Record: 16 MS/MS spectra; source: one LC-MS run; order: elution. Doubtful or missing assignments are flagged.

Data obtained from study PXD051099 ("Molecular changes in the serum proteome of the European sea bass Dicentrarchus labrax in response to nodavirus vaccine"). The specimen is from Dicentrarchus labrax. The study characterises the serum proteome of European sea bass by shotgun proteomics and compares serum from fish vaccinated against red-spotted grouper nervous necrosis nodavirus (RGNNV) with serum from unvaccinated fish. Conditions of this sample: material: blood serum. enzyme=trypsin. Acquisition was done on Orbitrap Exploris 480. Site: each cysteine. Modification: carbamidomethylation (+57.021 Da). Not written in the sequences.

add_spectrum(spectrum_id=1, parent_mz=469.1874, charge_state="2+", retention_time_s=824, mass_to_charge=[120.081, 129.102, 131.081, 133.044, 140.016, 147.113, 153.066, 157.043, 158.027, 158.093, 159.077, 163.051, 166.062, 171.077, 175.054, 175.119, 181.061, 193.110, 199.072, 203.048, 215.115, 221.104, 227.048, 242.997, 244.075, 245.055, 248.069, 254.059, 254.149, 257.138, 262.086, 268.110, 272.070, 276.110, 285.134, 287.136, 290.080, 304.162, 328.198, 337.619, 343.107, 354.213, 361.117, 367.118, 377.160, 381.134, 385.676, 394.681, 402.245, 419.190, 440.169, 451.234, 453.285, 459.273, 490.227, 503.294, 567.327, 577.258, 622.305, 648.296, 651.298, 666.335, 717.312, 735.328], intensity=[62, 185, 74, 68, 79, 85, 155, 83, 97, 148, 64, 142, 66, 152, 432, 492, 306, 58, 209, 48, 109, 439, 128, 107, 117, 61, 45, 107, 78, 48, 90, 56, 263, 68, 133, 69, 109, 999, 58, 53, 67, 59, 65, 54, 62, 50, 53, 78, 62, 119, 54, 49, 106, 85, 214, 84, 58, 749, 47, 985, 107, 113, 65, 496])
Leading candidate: [+42.0106]-CSASADER (prob. 90%)
Chemical formula: C34H56N12O17S | Measured neutral mass: 936.360 Da
Fragment annotation:
y2: 304.162
y6: 648.296
y5: 577.258
y7: 735.328
y1: 175.119
a1: 175.054
b2-H2O: 272.070
y4: 490.227
y1-NH3: 158.093
y3: 419.190
b2: 290.080
a2: 262.086
internal SA-CO: 131.081
y2-NH3: 287.136
immonium C(cam): 133.044
b3-H2O: 343.107
b3: 361.117
y7-H2O: 717.312
internal SA: 159.077
b1: 203.048

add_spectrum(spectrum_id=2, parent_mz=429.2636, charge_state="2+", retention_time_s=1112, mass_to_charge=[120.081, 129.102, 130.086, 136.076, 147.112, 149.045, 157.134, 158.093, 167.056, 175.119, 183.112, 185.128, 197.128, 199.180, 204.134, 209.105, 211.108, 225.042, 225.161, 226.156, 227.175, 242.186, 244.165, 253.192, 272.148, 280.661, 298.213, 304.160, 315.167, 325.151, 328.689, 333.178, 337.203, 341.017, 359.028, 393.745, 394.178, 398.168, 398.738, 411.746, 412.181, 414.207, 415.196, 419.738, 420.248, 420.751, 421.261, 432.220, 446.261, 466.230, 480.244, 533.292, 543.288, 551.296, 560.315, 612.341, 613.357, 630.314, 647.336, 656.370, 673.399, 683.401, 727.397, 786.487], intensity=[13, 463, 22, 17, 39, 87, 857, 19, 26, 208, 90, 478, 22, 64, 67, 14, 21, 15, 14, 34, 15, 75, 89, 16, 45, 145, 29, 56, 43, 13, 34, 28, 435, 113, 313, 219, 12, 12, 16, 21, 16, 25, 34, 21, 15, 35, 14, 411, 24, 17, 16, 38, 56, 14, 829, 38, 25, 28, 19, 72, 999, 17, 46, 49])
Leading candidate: ALLKQER (prob. 99%)
Chemical formula: C37H68N12O11 | Species: Dicentrarchus labrax | Measured neutral mass: 856.513 Da | Peptide ends: one end was not made by the enzyme
Fragment annotation:
y5: 673.399
a2: 157.134
y4: 560.315
b2: 185.128
y5²⁺: 337.203
y3: 432.220
y6²⁺: 393.745
y1: 175.119
y4²⁺: 280.661
internal LK: 242.186
y5-NH3: 656.370
internal LL-CO: 199.180
y4-NH3: 543.288
y2: 304.160
y6: 786.487
y4-NH3²⁺: 272.148
p-NH3²⁺: 420.751
y5-NH3²⁺: 328.689
y3-NH3: 415.196
b3: 298.213
y3-H2O: 414.207
y1-NH3: 158.093
internal LL: 227.175

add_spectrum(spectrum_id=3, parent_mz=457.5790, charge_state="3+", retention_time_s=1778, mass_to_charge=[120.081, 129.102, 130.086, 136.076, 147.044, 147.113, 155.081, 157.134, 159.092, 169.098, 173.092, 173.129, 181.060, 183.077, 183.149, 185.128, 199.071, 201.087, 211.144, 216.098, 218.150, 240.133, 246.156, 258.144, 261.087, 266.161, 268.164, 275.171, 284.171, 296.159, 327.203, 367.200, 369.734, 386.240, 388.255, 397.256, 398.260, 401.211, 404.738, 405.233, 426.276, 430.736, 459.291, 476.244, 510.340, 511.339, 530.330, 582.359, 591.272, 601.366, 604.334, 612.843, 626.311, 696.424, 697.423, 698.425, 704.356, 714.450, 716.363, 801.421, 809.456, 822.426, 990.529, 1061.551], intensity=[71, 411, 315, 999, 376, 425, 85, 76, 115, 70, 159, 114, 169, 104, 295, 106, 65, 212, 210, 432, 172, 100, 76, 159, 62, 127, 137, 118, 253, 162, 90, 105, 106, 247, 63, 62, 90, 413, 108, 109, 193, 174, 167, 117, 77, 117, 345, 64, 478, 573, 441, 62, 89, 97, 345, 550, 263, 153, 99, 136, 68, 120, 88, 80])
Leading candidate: YN[-17.0265]CVIRPVPAAK (prob. 75%); something unlisted (prob. 25%)
Measured neutral mass: 1369.715 Da
Fragment annotation:
immonium Y: 136.076
y11²⁺: 604.334
y1: 147.113
y1-H2O: 129.102
y1-NH3: 130.086
y4: 386.240
y8²⁺: 426.276
y2: 218.150
internal VPA: 268.164
y7²⁺: 369.734
internal PAA: 240.133
y6: 582.359
b2: 261.087

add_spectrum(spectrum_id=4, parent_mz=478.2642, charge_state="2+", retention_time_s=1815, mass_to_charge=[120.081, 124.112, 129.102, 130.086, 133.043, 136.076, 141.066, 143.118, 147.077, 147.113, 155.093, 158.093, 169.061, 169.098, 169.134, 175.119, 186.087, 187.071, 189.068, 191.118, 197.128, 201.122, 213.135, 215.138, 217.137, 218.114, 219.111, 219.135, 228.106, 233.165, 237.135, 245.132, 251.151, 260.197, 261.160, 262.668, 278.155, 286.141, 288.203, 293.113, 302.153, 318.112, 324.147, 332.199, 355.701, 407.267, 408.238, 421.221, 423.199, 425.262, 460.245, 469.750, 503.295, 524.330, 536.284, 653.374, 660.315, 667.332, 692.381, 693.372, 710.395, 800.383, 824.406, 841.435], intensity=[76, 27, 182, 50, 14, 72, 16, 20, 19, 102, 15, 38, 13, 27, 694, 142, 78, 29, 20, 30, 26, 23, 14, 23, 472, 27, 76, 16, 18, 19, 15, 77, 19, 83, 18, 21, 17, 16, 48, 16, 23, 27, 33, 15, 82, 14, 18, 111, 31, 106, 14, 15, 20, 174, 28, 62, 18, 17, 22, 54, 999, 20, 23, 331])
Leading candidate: LMGEVHLR at M+1 (prob. 99%)
Chemical formula: C41H71N13O11S | Measured neutral mass: 954.514 Da (M+1 peak)
Fragment annotation:
y6: 710.395
a2: 217.137
y7: 841.435
y4: 524.330
y1: 175.119
y7²⁺: 421.221
y3: 425.262
y6²⁺: 355.701
b2: 245.132
y5: 653.374
y6-NH3: 693.372
y2: 288.203
y1-NH3: 158.093
internal GEVH: 423.199
internal GE: 187.071
internal MGE: 318.112
b3: 302.153
y7-NH3: 824.406
y6-H2O: 692.381
y4²⁺: 262.668
internal MG: 189.068
internal HL: 251.151
y3-NH3: 408.238
internal GEV: 286.141
internal VH: 237.135
internal GE-H2O: 169.061

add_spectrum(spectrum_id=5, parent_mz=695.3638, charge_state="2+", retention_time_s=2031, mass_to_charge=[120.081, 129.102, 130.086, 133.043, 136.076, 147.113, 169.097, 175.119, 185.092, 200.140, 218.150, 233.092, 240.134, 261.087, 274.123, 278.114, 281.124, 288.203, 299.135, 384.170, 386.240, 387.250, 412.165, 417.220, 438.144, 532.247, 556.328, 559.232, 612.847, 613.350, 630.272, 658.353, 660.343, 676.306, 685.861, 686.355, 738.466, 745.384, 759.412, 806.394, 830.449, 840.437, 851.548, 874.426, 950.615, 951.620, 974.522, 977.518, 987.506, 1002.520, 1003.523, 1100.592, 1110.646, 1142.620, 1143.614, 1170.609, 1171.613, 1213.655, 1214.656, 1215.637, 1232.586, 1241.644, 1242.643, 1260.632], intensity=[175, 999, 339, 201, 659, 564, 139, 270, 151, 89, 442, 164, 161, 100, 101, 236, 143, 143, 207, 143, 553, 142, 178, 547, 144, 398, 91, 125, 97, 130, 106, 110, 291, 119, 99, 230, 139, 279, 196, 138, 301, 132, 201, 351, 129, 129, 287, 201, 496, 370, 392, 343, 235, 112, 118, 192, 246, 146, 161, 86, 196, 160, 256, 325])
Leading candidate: KCLLESGSPELR at M+1 (prob. 99%)
Chemical formula: C58H101N17O20S | Species: Dicentrarchus labrax | Measured neutral mass: 1388.713 Da (M+1 peak)
Fragment annotation:
y9: 987.506
y8: 874.426
y10: 1100.592
y11: 1260.632
y7: 745.384
y1: 175.119
p-NH3²⁺: 686.355
immonium C(cam): 133.043
y2: 288.203
y6: 658.353
p-H2O²⁺: 685.861

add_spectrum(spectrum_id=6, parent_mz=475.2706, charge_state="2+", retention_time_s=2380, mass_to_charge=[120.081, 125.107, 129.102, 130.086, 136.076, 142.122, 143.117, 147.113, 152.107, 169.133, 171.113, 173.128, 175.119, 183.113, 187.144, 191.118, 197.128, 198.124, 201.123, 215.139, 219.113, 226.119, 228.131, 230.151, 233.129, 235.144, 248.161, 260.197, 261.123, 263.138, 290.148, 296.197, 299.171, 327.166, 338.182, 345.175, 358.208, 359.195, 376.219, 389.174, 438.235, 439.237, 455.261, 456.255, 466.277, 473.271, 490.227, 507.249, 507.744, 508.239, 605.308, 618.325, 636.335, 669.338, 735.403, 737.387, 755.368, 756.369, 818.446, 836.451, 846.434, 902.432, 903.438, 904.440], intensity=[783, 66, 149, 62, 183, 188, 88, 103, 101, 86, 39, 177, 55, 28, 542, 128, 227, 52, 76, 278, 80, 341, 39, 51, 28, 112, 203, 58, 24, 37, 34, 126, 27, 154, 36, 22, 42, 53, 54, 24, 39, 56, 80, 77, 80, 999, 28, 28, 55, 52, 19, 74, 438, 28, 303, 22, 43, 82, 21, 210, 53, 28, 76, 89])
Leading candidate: LTVYPQTK (prob. 99%)
Chemical formula: C44H72N10O13 | Measured neutral mass: 948.527 Da | Peptide ends: one end was not made by the enzyme
Fragment annotation:
y4: 473.271
a2: 187.144
y5: 636.335
internal PQ: 226.119
y6: 735.403
b2: 215.139
b2-H2O: 197.128
y7: 836.451
y2: 248.161
immonium Y: 136.076
internal TV-CO: 173.128
internal PQT: 327.166
y1-H2O: 129.102
b3-H2O: 296.197
internal VY-CO: 235.144
y1: 147.113
y4-H2O: 455.261
internal TV: 201.123
y5-H2O: 618.325
y1-NH3: 130.086
y3: 376.219
y3-NH3: 359.195
internal PQ-CO: 198.124
y2-H2O: 230.151
y3-H2O: 358.208
internal VY: 263.138
internal TV-H2O: 183.113
internal YPQT: 490.227
internal YP-CO: 233.129
internal YP: 261.123
y7-H2O: 818.446

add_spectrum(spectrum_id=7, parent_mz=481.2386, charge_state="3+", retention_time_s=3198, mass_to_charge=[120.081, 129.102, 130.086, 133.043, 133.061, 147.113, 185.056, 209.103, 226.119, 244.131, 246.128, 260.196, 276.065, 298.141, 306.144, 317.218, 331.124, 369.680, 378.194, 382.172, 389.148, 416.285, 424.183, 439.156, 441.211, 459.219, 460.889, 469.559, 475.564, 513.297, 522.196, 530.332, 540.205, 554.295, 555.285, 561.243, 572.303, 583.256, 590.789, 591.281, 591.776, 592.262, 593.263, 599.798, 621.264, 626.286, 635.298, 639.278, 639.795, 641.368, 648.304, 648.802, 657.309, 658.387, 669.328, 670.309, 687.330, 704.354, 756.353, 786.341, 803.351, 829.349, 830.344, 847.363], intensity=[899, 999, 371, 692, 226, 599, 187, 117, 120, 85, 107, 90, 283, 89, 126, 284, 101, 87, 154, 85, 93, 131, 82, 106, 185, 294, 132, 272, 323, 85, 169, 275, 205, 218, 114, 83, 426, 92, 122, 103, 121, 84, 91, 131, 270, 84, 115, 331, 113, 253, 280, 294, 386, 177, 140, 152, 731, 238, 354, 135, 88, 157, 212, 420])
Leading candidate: no peptide assigned
Measured neutral mass: 1440.694 Da

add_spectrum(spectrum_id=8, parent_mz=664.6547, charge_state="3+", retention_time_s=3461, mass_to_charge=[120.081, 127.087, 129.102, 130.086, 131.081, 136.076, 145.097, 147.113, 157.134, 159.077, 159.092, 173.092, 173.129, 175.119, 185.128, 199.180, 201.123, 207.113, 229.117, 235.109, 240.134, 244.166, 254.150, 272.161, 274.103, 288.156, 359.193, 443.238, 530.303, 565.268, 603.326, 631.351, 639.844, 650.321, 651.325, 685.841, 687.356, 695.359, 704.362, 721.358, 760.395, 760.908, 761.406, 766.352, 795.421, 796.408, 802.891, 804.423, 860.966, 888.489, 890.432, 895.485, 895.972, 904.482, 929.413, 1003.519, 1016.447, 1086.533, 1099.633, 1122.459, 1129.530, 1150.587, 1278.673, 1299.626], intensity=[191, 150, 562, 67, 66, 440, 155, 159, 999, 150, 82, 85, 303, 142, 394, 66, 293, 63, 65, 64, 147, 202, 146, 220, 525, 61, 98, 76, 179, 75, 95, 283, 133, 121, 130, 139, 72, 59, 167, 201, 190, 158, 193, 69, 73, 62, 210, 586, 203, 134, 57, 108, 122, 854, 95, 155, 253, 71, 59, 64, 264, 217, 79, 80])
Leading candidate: TGDIYAAGILSYDKSCTR at M+1 (prob. 99%)
Chemical formula: C85H135N23O30S | Species: Dicentrarchus labrax | Measured neutral mass: 1990.942 Da (M+1 peak)
Fragment annotation:
b3: 274.103
immonium Y: 136.076
y9: 1129.530
y8: 1016.447
y14²⁺: 802.891
y13²⁺: 721.358
b2: 159.077
y1: 175.119
y12²⁺: 685.841
y5: 651.325
y11²⁺: 650.321
y7: 929.413
y11: 1299.626
y9²⁺: 565.268
y6: 766.352
a2: 131.081

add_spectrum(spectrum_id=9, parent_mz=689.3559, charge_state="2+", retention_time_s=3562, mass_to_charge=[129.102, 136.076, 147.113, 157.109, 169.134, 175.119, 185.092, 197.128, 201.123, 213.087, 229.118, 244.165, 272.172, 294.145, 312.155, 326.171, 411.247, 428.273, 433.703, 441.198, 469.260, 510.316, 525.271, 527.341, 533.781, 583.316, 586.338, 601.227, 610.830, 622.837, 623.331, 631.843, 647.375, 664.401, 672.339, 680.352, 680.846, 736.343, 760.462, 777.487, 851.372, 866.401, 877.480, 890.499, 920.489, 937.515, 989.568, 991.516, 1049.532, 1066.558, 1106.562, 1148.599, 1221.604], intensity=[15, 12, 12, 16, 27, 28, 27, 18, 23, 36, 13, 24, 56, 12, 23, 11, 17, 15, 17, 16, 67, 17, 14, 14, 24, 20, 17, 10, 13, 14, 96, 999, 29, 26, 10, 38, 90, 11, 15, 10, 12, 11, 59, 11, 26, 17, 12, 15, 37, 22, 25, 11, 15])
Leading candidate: DPVECLHVRPR (prob. 99%)
Chemical formula: C58H96N20O17S | Species: Dicentrarchus labrax | Measured neutral mass: 1376.697 Da | Peptide ends: one end was not made by the enzyme
Fragment annotation:
y10²⁺: 631.843
y10-NH3²⁺: 623.331
p-NH3²⁺: 680.846
y7²⁺: 469.260
y2: 272.172
p-H2O²⁺: 680.352
y8-NH3: 1049.532
b2: 213.087
y5-NH3: 647.375
y1: 175.119
a2: 185.092
internal PV-CO: 169.134
y7-NH3: 920.489
y5: 664.401
y8²⁺: 533.781
b3: 312.155
internal VE-CO: 201.123
y8: 1066.558
y9²⁺: 583.316
internal PV: 197.128
y3-NH3: 411.247
y4-NH3: 510.316
y7: 937.515
y1-H2O: 157.109
b4: 441.198
y3: 428.273
y6-NH3: 760.462
y10-H2O²⁺: 622.837
y8-NH3²⁺: 525.271
y4: 527.341
internal VE: 229.118
b3-H2O: 294.145
b7: 851.372
y9-NH3: 1148.599
internal PVE: 326.171
internal PVECLH: 736.343
b5: 601.227
y6: 777.487

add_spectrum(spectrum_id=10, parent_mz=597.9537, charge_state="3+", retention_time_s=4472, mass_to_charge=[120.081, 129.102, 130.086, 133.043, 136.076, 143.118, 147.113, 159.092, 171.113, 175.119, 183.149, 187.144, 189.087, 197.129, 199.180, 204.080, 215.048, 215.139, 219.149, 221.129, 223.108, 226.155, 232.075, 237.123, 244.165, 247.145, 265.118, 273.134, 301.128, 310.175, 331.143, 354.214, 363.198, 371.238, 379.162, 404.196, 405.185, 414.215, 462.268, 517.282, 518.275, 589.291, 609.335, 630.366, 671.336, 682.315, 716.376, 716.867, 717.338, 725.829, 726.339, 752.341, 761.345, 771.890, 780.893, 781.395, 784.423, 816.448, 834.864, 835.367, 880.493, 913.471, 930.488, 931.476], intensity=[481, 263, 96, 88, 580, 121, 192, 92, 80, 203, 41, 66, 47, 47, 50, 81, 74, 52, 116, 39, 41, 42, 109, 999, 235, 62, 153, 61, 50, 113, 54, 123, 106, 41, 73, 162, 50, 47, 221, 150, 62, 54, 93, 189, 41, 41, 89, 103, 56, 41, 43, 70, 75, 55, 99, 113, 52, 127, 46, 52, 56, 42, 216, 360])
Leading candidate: ACESTETTKIDFVYK (prob. 40%); something unlisted (prob. 60%)
Measured neutral mass: 1790.839 Da
Fragment annotation:
immonium Y: 136.076
immonium F: 120.081
y1-H2O: 129.102
y1: 147.113
y13²⁺ 13C: 781.395
y2: 310.175
b2: 232.075
y13²⁺: 780.893
y1-NH3: 130.086
y12²⁺: 716.376
immonium C(cam): 133.043
a2: 204.080
y13-H2O²⁺: 771.890
y6: 784.423
y5: 671.336

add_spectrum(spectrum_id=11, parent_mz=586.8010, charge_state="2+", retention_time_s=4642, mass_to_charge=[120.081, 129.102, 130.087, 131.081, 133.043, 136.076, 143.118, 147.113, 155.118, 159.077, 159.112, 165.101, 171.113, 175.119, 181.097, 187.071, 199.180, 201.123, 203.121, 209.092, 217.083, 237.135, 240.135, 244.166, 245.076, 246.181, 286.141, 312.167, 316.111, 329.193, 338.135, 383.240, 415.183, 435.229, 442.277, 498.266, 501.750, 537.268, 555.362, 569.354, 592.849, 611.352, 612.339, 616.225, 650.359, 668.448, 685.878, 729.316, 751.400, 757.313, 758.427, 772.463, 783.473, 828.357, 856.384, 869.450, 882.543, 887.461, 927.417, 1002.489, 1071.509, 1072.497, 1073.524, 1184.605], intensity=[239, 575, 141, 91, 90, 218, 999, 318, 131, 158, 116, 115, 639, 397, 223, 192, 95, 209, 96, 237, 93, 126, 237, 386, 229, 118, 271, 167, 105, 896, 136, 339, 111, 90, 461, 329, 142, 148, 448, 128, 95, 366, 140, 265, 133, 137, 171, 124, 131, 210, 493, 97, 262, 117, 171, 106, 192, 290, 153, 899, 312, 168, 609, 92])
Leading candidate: VADEFLDHVK (prob. 99%)
Chemical formula: C53H81N13O17 | Species: Dicentrarchus labrax | Measured neutral mass: 1171.587 Da | Peptide ends: one end was not made by the enzyme
Fragment annotation:
a2: 143.118
y8: 1002.489
b2: 171.113
y9: 1073.524
y1-H2O: 129.102
y6: 758.427
y5: 611.352
y3: 383.240
y4: 498.266
y1: 147.113
y7: 887.461
b3: 286.141
immonium F: 120.081
internal DE: 245.076
internal AD: 187.071
internal AD-CO: 159.077
b8: 927.417
y9²⁺: 537.268
y8²⁺: 501.750
y1-NH3: 130.087
internal HV: 237.135
y2: 246.181
b4: 415.183
y7-H2O: 869.450
internal DE-CO: 217.083
y7-H2O²⁺: 435.229

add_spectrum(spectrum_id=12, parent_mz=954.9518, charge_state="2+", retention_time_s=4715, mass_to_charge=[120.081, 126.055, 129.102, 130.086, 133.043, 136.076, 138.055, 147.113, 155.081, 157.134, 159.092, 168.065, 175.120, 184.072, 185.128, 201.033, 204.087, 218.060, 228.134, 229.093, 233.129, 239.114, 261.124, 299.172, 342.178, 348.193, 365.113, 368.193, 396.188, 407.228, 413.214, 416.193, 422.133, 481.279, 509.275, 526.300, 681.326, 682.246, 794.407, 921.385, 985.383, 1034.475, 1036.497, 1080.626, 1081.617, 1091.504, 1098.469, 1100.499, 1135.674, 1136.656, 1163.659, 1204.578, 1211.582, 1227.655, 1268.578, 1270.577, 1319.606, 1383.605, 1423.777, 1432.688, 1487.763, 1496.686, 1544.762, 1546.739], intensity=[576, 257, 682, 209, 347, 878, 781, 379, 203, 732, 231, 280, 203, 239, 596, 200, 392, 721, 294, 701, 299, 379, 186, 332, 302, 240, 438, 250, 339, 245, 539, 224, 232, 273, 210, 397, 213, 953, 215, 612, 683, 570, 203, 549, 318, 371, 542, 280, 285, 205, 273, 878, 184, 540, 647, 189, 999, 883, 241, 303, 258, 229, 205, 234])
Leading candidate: ALNNLDGLLRM[+15.9949]PYGCGE (prob. 99%)
Chemical formula: C80H129N23O27S2 | Measured neutral mass: 1907.889 Da | Peptide ends: one end was not made by the enzyme
Fragment annotation:
y12-CH4SO: 1319.606
y6: 682.246
y12: 1383.605
y11-CH4SO: 1204.578
immonium Y: 136.076
a2: 157.134
internal GC: 218.060
internal NN: 229.093
y8: 985.383
y11: 1268.578
y8-CH4SO: 921.385
b2: 185.128
y9-CH4SO: 1034.475
b10: 1080.626
y9: 1098.469
b11: 1227.655
b4: 413.214
y3: 365.113
b5: 526.300
immonium C(cam): 133.043
b4-NH3: 396.188
b3: 299.172
y13-CH4SO: 1432.688
internal LNN: 342.178
internal PY-CO: 233.129
internal LN: 228.134
b11-CH4SO: 1163.659
b13: 1487.763
b13-CH4SO: 1423.777
y14-CH4SO: 1546.739
y4: 422.133
y13: 1496.686
b8-NH3: 794.407
b7-NH3: 681.326
b5-NH3: 509.275
internal PY: 261.124

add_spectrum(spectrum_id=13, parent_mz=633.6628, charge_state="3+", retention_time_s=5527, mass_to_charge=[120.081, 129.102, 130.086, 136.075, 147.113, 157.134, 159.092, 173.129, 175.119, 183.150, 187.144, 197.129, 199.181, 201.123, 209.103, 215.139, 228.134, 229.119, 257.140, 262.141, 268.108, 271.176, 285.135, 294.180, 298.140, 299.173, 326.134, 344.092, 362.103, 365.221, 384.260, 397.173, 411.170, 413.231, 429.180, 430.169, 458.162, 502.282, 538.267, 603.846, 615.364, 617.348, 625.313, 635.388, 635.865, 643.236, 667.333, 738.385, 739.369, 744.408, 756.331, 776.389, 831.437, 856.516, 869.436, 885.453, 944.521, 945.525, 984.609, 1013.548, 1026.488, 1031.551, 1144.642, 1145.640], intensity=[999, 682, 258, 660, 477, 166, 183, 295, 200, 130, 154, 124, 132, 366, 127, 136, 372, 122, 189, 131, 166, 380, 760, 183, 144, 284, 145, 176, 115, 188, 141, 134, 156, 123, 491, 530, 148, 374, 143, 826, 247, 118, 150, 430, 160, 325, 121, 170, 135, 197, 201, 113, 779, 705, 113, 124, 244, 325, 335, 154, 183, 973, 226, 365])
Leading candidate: MDD[-18.0106]LAGGLISLSELHAFK (prob. 35%); MD[-18.0106]DLAGGLISLSELHAFK (prob. 35%); something unlisted (prob. 30%)
Measured neutral mass: 1897.967 Da
Fragment annotation for the first candidate:
immonium F: 120.081
y9: 1031.551
y7: 831.437
y1-H2O: 129.102
y1: 147.113
y4: 502.282
internal GGL: 228.134
internal LAGG: 299.173
y1-NH3: 130.086
y5: 615.364
y8: 944.521
y10: 1144.642
y6: 744.408
y3: 365.221
y2: 294.180
b3: 344.092
y9-H2O: 1013.548
internal DD[-18.0106]L: 326.134
internal DD[-18.0106]LA: 397.173

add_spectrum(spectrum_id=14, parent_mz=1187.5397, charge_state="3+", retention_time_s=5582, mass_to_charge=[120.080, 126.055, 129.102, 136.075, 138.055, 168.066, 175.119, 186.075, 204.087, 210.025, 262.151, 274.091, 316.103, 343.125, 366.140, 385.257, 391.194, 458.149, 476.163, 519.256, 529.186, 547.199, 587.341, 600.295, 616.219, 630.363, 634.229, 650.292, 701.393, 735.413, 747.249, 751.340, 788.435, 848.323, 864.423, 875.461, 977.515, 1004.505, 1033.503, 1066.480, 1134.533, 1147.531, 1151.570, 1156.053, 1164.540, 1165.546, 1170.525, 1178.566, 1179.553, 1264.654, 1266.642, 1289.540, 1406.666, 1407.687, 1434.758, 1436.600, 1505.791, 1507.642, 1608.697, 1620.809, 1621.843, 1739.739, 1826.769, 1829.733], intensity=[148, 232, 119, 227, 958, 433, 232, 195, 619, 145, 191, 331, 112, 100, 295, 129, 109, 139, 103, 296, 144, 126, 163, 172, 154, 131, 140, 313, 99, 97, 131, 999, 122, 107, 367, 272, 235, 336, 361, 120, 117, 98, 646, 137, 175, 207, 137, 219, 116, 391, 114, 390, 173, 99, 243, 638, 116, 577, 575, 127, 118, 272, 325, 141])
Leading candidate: YDTGCTPGGGKDSM[+15.9949]SVFYDAGLLFESSASGTPIR at M+1 (prob. 50%); YDTGCTP[+15.9949]GGGKDSMSVFYDAGLLFESSASGTPIR at M+1 (prob. 40%)
Species: Dicentrarchus labrax | Measured neutral mass: 3559.597 Da (M+1 peak)
Fragment annotation for the first candidate:
y11: 1151.570
y12: 1264.654
y10: 1004.505
y9: 875.461
y14: 1434.758
y1: 175.119
immonium Y: 136.075
immonium F: 120.080
y6: 630.363
y3: 385.257
y16: 1620.809
y8: 788.435
y11-NH3: 1134.533
y15: 1505.791
y7: 701.393

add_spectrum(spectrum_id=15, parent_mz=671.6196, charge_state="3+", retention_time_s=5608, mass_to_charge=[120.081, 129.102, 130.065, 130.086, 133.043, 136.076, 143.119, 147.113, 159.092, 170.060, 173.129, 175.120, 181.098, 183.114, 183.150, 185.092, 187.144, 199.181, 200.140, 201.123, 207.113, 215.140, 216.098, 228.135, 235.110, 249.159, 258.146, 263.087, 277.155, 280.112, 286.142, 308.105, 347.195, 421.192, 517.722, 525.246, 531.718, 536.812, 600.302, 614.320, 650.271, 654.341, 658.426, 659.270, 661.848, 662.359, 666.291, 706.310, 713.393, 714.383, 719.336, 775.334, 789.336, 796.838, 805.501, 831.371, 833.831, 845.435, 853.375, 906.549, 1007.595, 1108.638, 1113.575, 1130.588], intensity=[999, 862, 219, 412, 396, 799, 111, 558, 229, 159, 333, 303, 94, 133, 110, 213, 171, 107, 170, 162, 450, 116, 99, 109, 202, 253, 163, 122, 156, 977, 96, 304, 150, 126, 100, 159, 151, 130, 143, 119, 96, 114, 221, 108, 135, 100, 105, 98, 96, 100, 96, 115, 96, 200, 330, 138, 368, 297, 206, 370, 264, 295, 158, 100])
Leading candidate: CFIYIPTEMTWADAEK with a calcium ion in place of two protons (+37.947 Da); the site is not settled (prob. 40%); something unlisted (prob. 60%)
Measured neutral mass: 2011.837 Da
Fragment annotation:
immonium F: 120.081
a2: 280.112
y1-H2O: 129.102
immonium Y: 136.076
y1: 147.113
y1-NH3: 130.086
a1: 133.043
b2: 308.105
immonium W: 159.092
y14²⁺: 853.375
y13²⁺: 796.838
y2-H2O: 258.146
y3: 347.195
b3: 421.192
y12-H2O²⁺: 706.310
y6: 719.336

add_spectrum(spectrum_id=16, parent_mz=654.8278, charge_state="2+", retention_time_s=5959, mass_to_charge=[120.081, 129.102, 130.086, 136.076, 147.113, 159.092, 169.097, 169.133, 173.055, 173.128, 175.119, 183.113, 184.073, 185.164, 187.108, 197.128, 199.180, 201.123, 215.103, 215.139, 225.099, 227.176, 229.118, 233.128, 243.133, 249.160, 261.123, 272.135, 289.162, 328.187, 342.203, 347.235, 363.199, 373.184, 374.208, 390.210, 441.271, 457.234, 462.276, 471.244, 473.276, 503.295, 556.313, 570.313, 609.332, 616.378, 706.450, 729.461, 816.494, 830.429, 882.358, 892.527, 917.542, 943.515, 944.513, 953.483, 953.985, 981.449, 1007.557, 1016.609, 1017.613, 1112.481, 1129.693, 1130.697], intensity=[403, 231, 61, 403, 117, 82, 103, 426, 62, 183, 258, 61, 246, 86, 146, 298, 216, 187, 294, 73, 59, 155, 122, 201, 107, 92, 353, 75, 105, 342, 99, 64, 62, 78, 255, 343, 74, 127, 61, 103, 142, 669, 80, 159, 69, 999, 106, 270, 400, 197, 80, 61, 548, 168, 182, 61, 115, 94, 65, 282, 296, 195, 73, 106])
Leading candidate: N[+0.9840]GEDWFVLSLK (prob. 90%)
Chemical formula: C61H89N13O19 | Species: Dicentrarchus labrax | Measured neutral mass: 1307.641 Da
Fragment annotation:
immonium F: 120.081
y1-H2O: 129.102
y1: 147.113
y6: 706.450
immonium W: 159.092
y8: 1007.557
b2: 173.055
y7: 892.527
y1-NH3: 130.086